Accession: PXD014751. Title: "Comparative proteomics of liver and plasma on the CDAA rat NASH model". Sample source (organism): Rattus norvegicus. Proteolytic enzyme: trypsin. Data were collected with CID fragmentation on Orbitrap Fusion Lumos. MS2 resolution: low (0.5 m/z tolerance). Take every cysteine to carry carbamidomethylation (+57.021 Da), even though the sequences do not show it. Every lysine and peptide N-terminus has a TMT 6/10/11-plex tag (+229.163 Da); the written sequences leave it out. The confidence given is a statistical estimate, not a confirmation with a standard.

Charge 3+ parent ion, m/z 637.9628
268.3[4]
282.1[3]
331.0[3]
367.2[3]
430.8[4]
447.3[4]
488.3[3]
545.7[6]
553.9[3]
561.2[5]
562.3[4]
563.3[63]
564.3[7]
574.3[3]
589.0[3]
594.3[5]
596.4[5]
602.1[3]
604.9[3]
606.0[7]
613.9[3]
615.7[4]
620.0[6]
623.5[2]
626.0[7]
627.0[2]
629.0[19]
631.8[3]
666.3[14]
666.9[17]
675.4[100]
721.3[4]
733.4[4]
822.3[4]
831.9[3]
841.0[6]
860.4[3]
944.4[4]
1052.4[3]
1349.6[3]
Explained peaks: 447.3 is y4, 561.2 is y5 +N, 721.3 is y6 +C, 822.3 is y7 +T, 1052.4 is y9 +DD, 1349.6 is y12 +PAE, 675.4 is y12^2, 367.2 is b1 +H, 563.3 is b3 +PV, 282.1 is b3^2, 430.8 is b6^2 +PAE, 488.3 is b7^2 +D, 545.7 is b8^2 +D, 596.4 is b9^2 +T, 733.4 is b11^2 +CN, 841.0 is b13^2 +SQ, 666.3 is y12-H2O^2, 831.9 is b13-H2O^2, 564.3 is b3 iso1
Top hit: HPVPAEDDTCNSQGR (confidence 0.99)
PTMs: only the fixed ones | Backbone bonds with an ion: 9 of 14 | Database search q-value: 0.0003 | Protein's organism: Rattus norvegicus | Neutral mass: 1910.867 Da | Peptide ends: one end was not made by the enzyme | Residues the ladder does not order: P2-V3, P4-E6, S12-Q13, G14-R15